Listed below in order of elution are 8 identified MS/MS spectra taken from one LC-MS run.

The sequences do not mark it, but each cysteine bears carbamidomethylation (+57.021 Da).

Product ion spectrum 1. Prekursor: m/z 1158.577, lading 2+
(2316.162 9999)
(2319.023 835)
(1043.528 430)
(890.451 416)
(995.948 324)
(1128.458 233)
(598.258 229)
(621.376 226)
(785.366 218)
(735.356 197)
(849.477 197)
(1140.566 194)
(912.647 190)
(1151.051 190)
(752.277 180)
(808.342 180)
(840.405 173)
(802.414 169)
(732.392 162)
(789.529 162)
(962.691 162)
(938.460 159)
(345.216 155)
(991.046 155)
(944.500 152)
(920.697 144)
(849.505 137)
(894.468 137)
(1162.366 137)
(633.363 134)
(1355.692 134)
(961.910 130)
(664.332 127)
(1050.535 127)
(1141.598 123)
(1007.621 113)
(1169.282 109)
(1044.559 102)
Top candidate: IIVDTYGGAAPHGGGAFSGKDPTK
Match probability: 90%
From protein: Methionine adenosyltransferase (metK, A0A0H3C5U2)
Assignments: y(3) = 345.216; y(7) = 732.392; y(14) = 1355.692; y(20)(2+) = 938.460; y(21)(2+) = 995.948; b(9) = 890.451; parent = 2316.162

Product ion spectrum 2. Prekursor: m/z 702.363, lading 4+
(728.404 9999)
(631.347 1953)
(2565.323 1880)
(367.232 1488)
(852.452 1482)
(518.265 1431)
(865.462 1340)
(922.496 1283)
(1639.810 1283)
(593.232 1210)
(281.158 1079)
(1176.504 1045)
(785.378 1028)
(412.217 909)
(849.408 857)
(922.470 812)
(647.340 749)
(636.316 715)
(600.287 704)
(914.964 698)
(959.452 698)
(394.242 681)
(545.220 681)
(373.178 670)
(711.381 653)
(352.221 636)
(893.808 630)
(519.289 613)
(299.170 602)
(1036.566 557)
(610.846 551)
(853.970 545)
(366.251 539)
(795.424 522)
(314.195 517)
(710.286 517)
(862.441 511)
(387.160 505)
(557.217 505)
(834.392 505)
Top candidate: QLGLPDDGAHVNANGGAIALGHPLGASGAR
Match probability: 90%
Assignments: y(6) = 518.265; y(7) = 631.347; y(8) = 728.404; y(9) = 865.462; y(10) = 922.496; y(18)(2+) = 795.424; y(19)(2+) = 852.452; y(21)(3+) = 647.340; y(28) = 2565.323; b(3) = 299.170; y(4)-17 = 373.178; y(8)-17 = 711.381; b(3)-18 = 281.158; b(4)-18 = 394.242; b(9)-18 = 849.408; b(12)-18(2+) = 600.287; b(13)-17(2+) = 636.316; b(17)-18(2+) = 785.378; int(PDDGAH) = 593.232

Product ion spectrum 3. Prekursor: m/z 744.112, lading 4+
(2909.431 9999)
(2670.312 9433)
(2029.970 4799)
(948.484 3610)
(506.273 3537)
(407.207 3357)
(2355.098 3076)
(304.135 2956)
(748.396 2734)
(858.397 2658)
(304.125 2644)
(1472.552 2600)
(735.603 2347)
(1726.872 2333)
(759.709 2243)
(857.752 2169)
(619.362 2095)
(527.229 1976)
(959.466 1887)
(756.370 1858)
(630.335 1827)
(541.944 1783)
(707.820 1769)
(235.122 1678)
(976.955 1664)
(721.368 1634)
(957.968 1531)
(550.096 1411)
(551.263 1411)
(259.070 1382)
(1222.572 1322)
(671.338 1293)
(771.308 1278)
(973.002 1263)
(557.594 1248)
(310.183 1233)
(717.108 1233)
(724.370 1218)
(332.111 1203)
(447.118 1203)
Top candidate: M[Oxidation]GVTKPQWDSTCAVHPTLAEELVTMR
Match probability: 90%
From protein: Glutathione reductase (CCNA_02387, A0A0H3C9N8)
Assignments: y(3) = 407.207; y(4) = 506.273; y(5) = 619.362; y(5)(2+) = 310.183; y(6) = 748.396; y(8) = 948.484; y(15) = 1726.872; y(17)(2+) = 957.968; y(18) = 2029.970; y(23) = 2670.312; b(3) = 304.135; b(6) = 630.335; b(21) = 2355.098; int(PQWD) = 527.229

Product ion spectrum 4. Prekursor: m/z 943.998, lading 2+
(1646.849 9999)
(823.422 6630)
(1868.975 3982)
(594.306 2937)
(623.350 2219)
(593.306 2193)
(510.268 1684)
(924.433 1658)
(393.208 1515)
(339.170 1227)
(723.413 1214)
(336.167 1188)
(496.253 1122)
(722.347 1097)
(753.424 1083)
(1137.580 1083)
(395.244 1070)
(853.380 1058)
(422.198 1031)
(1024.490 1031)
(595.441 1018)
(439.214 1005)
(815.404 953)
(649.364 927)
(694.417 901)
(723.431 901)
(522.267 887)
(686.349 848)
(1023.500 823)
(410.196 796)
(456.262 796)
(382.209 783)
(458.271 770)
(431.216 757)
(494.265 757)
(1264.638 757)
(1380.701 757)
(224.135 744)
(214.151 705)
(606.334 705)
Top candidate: QIPAVNGALVAMEPYTGR
Match probability: 90%
From protein: Penicillin-binding protein 1A (pbpY, A0A0H3C958)
Assignments: y(4) = 496.253; y(5) = 593.306; y(6) = 722.347; y(7) = 853.380; y(8) = 924.433; y(9) = 1023.500; y(12) = 1264.638; y(16)(2+) = 823.422; b(6) = 623.350; b(4)-17 = 393.208; b(6)-17 = 606.334; a(2) = 214.151; int(PAVN) = 382.209; int(PAVNGA) = 510.268

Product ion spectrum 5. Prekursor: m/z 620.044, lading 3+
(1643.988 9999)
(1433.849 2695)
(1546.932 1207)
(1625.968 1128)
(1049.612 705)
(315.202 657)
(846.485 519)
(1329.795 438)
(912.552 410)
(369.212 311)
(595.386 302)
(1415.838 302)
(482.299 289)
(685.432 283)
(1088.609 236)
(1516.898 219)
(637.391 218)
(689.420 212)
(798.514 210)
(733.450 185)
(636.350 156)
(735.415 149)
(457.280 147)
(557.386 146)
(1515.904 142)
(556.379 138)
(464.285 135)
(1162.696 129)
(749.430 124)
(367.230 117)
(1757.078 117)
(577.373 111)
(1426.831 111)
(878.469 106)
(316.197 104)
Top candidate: TLPIGTIIHNIELKPAK
Match probability: 98%
From protein: Large ribosomal subunit protein uL2 (rplB, B8H4D7)
Assignments: y(3) = 315.202; y(5) = 556.379; y(6) = 685.432; y(7) = 798.514; y(8) = 912.552; y(9) = 1049.612; y(10) = 1162.696; y(13) = 1433.849; y(14) = 1546.932; y(15) = 1643.988; y(16) = 1757.078; b(5) = 482.299; b(13) = 1415.838; y(15)-18 = 1625.968; b(5)-18 = 464.285; int(PIGT) = 369.212; int(PIGTII) = 595.386

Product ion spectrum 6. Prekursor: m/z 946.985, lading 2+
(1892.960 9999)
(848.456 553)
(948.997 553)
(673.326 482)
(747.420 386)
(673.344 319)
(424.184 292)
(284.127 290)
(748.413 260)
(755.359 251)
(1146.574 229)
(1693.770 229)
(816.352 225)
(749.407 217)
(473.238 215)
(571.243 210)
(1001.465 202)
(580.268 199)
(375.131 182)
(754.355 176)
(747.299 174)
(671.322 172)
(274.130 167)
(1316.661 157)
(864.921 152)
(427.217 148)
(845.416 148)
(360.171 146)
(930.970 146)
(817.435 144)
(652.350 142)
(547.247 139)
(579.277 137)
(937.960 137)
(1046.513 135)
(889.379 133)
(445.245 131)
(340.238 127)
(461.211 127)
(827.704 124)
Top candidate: KACVDVSWVTPDFLAGK
Match probability: 90%
From protein: TonB-dependent outer membrane receptor (CCNA_01155, A0A0H3C8S1)
Assignments: y(8) = 848.456; b(3) = 360.171; b(6) = 673.326; b(10) = 1146.574; b(15)(2+) = 845.416; b(12)-17(2+) = 671.322; b(16)-18(2+) = 864.921; parent-18(2+) = 937.960; parent = 1892.960

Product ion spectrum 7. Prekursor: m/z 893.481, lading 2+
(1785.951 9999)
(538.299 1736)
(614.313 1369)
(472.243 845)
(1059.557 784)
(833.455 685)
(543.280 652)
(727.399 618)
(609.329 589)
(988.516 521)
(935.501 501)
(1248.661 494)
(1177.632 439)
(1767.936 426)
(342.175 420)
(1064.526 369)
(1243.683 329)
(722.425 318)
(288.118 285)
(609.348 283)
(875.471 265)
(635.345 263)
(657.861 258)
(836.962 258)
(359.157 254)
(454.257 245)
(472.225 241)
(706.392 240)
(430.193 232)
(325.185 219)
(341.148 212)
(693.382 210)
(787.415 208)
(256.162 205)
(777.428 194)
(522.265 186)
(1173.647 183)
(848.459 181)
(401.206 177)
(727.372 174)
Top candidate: DTAIAAALAHELAPVSVH
Match probability: 99%
From protein: DUF1150 domain-containing protein (CCNA_03707, A0A0H3CFQ2)
Assignments: y(3) = 342.175; y(5) = 538.299; y(6) = 609.329; y(7) = 722.425; y(9) = 988.516; y(10) = 1059.557; y(12) = 1243.683; y(13)(2+) = 657.861; y(14)(2+) = 693.382; b(3) = 288.118; b(4) = 401.206; b(5) = 472.243; b(6) = 543.280; b(7) = 614.313; b(8) = 727.399; b(10) = 935.501; b(11) = 1064.526; b(12) = 1177.632; b(13) = 1248.661; y(8)-18 = 833.455; parent = 1785.951

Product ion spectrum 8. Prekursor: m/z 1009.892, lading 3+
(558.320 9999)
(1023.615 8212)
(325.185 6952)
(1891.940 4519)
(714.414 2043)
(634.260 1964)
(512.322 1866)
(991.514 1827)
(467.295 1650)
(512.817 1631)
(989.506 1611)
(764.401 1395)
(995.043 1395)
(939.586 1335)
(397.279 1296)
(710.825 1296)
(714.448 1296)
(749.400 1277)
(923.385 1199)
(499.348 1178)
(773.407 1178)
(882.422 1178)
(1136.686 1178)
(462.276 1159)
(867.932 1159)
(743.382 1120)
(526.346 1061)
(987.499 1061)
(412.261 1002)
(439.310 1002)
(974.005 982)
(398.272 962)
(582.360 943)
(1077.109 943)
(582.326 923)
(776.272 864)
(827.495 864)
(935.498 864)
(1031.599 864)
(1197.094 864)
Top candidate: VIIAGAGGAAHLPGMAASMTNLPVLGVPVQSK
Match probability: 90%
From protein: N5-carboxyaminoimidazole ribonucleotide mutase (purE, A0A0H3CC72)
Assignments: y(5) = 558.320; y(7) = 714.414; y(8) = 827.495; y(10) = 1023.615; y(10)(2+) = 512.322; y(11) = 1136.686; b(4) = 397.279; b(7) = 582.360; b(12) = 1031.599; b(18)(2+) = 773.407; b(21) = 1891.940; b(18)-18(2+) = 764.401; int(NLP) = 325.185

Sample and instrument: The biological source of the sample is Caulobacter vibrioides NA1000. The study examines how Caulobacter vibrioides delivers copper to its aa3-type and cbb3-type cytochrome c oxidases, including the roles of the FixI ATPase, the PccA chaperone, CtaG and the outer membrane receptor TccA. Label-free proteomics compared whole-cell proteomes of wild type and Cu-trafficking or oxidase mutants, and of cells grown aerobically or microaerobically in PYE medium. Recorded for this sample: strain: NA1000; material: whole cells. The protein sample was treated with trypsin for digestion. The spectra were recorded on timsTOF Pro.